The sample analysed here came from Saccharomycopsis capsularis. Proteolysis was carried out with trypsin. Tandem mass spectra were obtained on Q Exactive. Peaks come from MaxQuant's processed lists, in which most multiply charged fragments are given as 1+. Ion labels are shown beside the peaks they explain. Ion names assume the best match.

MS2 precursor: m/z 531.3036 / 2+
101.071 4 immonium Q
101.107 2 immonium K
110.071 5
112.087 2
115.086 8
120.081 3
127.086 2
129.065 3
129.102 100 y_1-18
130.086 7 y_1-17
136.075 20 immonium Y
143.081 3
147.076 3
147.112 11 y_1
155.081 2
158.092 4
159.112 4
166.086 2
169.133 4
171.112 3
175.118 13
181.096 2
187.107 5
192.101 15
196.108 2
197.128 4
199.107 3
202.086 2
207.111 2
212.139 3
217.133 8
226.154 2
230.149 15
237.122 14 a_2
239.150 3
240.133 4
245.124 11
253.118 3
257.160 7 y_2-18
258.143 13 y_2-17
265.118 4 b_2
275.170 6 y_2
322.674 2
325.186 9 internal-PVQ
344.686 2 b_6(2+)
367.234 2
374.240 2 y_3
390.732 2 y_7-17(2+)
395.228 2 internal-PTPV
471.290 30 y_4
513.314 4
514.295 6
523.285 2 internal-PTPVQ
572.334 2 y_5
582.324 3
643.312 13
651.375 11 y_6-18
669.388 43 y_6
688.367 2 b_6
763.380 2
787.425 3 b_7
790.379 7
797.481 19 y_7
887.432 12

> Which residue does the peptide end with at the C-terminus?
Lysine [K].

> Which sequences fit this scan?
YTKPTPVQK - 99%